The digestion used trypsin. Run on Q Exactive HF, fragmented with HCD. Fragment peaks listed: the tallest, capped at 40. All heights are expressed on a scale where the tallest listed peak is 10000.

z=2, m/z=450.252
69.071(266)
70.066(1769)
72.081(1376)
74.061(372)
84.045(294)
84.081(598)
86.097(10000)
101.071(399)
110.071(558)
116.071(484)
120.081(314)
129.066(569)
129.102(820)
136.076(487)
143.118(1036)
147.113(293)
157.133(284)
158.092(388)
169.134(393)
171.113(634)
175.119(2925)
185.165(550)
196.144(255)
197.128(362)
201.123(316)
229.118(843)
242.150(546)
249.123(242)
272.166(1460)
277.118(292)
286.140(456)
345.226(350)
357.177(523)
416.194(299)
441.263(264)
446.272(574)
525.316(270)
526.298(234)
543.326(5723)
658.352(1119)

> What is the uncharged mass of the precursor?
The expression (m/z − 1.00728) × 2 evaluates to 898.489 Da.

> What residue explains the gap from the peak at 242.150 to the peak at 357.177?
The distance between the peaks is 115.027, which fits the residue mass of aspartate (D), 115.027.

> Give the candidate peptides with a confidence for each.
AGIDPTGLR
Certainty: strong
Also possible: AGIDPATVR, very weak
The evidence is split between these peptides.

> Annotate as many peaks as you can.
{"y1": 175.119, "y3": 345.226, "y4": 446.272, "y5": 543.326, "y5++": 272.166, "y6": 658.352, "b2": 129.066, "b3": 242.150, "b4": 357.177, "y1-NH3": 158.092, "y5-H2O": 525.316, "y5-NH3": 526.298, "a2": 101.071, "int GI-CO": 143.118, "int GI": 171.113, "int ID-CO": 201.123, "int ID": 229.118, "int GID": 286.140, "immonium P": 70.066, "immonium T": 74.061, "immonium L/I": 86.097}

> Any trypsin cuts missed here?
No.

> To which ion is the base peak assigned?
That peak, m/z 86.097, is immonium L/I: the immonium ion of leucine or isoleucine.